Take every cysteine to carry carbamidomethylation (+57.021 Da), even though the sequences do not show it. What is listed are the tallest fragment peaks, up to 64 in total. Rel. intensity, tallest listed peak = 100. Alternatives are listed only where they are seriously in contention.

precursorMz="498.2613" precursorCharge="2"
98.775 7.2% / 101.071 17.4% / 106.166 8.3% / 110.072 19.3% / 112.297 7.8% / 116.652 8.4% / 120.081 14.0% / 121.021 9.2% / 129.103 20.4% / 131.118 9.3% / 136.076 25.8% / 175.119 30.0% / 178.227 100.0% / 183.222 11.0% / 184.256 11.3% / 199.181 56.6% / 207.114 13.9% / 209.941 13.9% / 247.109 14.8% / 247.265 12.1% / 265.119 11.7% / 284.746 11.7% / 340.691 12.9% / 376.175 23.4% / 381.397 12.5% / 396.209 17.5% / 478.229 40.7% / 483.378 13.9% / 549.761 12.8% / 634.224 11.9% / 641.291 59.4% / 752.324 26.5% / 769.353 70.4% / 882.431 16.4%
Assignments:
m/z 175.12: y1
m/z 478.23: y4
m/z 641.29: y5
m/z 769.35: y6
m/z 882.43: y7
m/z 752.32: y6-NH3
m/z 376.18: y6-H2O++
m/z 199.18: a2
m/z 101.07: Imm-Q
m/z 136.08: Imm-Y
Top hit: LLQYSTDR
Posterior probability: 99%
Modifications: none | Formula: C43H70N12O15 | Precursor error: -0.3 ppm | Bond coverage: 5 of 7 | Protein: Karyopherin beta, putative (PBANKA_1238800, A0A509ANR0) | Protein's organism: Plasmodium berghei | Neutral mass: 994.508 Da | Order taken from the database: S5-D7

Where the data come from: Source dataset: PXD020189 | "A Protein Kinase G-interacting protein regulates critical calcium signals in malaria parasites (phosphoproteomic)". The sample material stems from Plasmodium berghei ANKA. Sample conditions: strain: ANKA. Proteins were digested with trypsin. Data were collected on Orbitrap Fusion Lumos.